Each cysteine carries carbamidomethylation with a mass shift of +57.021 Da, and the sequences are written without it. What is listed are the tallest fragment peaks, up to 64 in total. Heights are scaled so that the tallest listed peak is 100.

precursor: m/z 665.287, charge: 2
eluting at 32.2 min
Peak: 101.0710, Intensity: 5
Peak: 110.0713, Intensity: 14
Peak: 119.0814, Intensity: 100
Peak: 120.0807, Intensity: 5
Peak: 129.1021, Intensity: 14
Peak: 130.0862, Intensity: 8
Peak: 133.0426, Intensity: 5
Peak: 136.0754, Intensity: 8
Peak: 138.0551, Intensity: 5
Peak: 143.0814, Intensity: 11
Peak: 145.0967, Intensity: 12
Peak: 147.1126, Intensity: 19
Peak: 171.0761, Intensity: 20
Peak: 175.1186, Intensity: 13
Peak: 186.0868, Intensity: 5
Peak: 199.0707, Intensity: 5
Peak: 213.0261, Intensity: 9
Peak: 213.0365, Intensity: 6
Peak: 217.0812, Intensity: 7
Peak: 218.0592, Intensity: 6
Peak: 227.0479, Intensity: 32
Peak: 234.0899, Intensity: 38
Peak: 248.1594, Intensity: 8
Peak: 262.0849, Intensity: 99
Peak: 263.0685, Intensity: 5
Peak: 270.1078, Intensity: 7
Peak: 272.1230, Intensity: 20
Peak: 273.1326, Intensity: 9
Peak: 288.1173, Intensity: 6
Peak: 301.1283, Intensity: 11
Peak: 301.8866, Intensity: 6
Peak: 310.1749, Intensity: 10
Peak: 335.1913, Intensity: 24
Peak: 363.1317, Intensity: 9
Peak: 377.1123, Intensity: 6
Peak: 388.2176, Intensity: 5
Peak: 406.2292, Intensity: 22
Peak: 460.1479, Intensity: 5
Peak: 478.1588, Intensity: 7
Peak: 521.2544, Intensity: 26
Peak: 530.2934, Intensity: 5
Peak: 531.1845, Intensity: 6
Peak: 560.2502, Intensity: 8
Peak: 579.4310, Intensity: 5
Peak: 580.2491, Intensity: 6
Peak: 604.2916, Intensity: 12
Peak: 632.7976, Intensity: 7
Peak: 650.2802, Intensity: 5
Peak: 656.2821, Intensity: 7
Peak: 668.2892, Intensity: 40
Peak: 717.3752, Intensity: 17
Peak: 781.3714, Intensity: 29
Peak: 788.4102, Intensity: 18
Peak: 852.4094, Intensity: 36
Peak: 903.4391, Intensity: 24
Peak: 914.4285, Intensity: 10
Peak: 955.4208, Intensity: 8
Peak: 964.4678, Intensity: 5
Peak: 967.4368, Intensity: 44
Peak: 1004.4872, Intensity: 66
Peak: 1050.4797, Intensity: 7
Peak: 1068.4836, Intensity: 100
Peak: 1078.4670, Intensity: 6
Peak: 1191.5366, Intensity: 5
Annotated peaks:
129.10 y1-H2O
130.09 y1-NH3
133.04 immonium C(cam)
147.11 y1
199.07 int(TD-H2O)
217.08 int(TD)
234.09 a2
248.16 y2
262.08 b2
263.07 int(M[Oxidation]D)
270.11 int(TDA-H2O)
288.12 int(TDA)
335.19 y3
363.13 b3
377.11 int(CTD)
388.22 y4-H2O
406.23 y4
460.15 b4-H2O
478.16 b4
521.25 y5
531.18 b5-H2O
604.29 y6-CH4SO
650.28 y6-H2O
656.28 prec-H2O++
668.29 y6
717.38 y7-CH4SO
781.37 y7
788.41 y8-CH4SO
852.41 y8
903.44 y9-CH4SO
967.44 y9
1004.49 y10-CH4SO
1050.48 y10-H2O
1068.48 y10
Call: TCTDALM[Oxidation]DASTK (0.99)
Share of listed intensity explained: 67%
Bonds covered: 10 of 11
Measured neutral mass: 1328.559 Da

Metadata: Origin (species): Stylophora pistillata. The sample: material: skeleton (cleaned skeletal powder); treatment: BS3 cross-linking; extract: EDTA-insoluble skeletal organic matrix. Proteolysis: trypsin. MS used: Q Exactive HF.